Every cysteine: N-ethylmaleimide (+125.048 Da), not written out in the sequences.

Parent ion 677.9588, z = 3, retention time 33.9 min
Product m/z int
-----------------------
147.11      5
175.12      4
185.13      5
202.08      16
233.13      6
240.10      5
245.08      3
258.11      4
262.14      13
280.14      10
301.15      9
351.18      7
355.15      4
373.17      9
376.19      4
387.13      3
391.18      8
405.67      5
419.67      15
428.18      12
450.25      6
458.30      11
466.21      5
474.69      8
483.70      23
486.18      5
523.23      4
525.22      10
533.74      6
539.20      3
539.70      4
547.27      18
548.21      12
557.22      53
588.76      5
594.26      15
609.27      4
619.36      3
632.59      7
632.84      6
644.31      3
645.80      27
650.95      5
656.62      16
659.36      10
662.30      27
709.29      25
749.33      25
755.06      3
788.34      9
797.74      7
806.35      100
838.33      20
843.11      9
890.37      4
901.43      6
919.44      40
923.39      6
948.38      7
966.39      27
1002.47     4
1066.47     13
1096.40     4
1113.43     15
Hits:
- AAHADGADEQM[Oxidation]LGSN[Deamidated]GVEDK | 99%
Modifications: oxidation on M11 and deamidation on N15; Formula: C80H126N24O36S; Theoretical neutral mass: 2030.8487 Da; Matched intensity: 74%; Protein: alpha-glucosidase (CD98hc, A0A0B4KGE4); Taxon: Drosophila melanogaster; Measured neutral mass: 2030.855 Da; Stretches of unproven order: A1-H3, G16-V17
Explained peaks:
147.11,y1
240.10,int. EQ-18
245.08,int. DE
258.11,int. EQ
262.14,y2
280.14,b3
351.18,b4
355.15,b8(2+)
373.17,y3-18
391.18,y3
419.67,b9(2+)
466.21,b5
474.69,b10-18(2+)
483.70,b10(2+)
523.23,b6
533.74,y10(2+)
547.27,y5
548.21,b11-18(2+)
557.22,b11(2+)
588.76,y11-18(2+)
594.26,b7
656.62,precursor-64(3+)
662.30,y6
709.29,b8
749.33,y7
788.34,y8-18
806.35,y8
838.33,b9
901.43,y9-18
919.44,y9
948.38,b10-18
966.39,b10
1002.47,y10-64
1066.47,y10
1096.40,b11-17
1113.43,b11

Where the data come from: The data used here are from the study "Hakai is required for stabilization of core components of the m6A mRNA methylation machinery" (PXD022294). The sample material stems from Drosophila melanogaster. Recorded for this sample: strain: S2R+; material: cells; silac mix: Hakai knockdown (heavy) vs lacZ control knockdown (light), forward. Protein digestion was performed with trypsin. Instrument: Q Exactive Plus, HCD.